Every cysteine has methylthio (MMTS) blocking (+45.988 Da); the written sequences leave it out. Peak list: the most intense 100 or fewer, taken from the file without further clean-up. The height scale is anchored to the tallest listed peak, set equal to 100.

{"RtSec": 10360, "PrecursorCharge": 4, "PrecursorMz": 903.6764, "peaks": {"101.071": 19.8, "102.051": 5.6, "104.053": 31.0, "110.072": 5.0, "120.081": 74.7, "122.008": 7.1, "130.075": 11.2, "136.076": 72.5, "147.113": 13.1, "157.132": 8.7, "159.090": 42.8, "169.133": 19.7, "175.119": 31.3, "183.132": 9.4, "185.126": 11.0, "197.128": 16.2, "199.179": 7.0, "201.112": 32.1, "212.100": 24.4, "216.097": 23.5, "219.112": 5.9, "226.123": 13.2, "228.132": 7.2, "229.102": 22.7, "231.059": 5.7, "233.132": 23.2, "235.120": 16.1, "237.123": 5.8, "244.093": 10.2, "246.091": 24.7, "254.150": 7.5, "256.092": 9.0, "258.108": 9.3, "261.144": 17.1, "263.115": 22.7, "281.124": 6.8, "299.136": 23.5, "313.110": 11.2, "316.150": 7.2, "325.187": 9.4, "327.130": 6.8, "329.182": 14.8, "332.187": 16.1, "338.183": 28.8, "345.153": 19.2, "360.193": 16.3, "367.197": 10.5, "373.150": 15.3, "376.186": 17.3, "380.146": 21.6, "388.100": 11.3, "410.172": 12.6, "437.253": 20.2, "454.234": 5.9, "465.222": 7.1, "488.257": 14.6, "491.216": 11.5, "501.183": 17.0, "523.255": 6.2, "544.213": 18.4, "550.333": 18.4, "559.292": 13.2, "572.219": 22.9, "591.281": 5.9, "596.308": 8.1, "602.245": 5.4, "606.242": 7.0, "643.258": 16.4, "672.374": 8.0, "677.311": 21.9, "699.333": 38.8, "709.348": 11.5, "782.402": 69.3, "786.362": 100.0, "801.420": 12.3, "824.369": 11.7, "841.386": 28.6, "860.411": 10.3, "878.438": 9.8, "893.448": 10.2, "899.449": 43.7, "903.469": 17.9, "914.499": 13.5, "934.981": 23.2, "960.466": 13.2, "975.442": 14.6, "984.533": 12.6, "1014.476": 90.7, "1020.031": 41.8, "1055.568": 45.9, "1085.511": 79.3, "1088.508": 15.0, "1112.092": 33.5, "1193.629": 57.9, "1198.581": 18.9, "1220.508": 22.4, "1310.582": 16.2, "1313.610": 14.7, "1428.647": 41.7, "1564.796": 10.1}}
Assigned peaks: imm Q (101.071), imm M (104.053), imm F (120.081), imm Y (136.076), y1 (175.119), b2 (246.091), int. PNS-H2O (281.124), int. PNS (299.136), int. DIS (316.150), int. ISQ (329.182), y2 (338.183), int. LFD (376.186), int. TYD (380.146), int. FDF (410.172), y3 (437.253), int. DFID (491.216), int. LFDF (523.255), b5 (544.213), y4 (550.333), y10-NH3++ (591.281), int. PSITYD (677.311), y5 (699.333), y6 (786.362), b8-NH3 (824.369), b8 (841.386), y7 (899.449), y8 (1014.476), y9 (1085.511), y10 (1198.581), y11 (1313.610), y12 (1428.647)
Assignment: MNPNSPSITYDISQLFDFIDDLADLSCLVYR, probability 0.99
PTMs: only the fixed ones; Calculated mass: 3610.6670 Da; Precursor mass error: +2.6 ppm; Share of listed intensity explained: 46%; Protein match: Enhancer of rudimentary homolog (ERH, A0A8V0ZKL5); Neutral mass: 3610.676 Da; Order taken from the database: M1-N2, P3-S5, P6-I8, T9-I19

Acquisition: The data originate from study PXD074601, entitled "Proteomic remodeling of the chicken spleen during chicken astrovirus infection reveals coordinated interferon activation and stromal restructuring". Sample species: Gallus gallus. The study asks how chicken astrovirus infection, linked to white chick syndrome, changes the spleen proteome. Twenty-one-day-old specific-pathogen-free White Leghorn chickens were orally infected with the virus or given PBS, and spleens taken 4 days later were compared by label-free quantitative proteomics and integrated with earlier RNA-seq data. Experimental condition: strain: specific-pathogen-free White Leghorn; material: spleen; time: 4 days post-infection. Peptides were generated by digestion with trypsin. The data come from Q Exactive.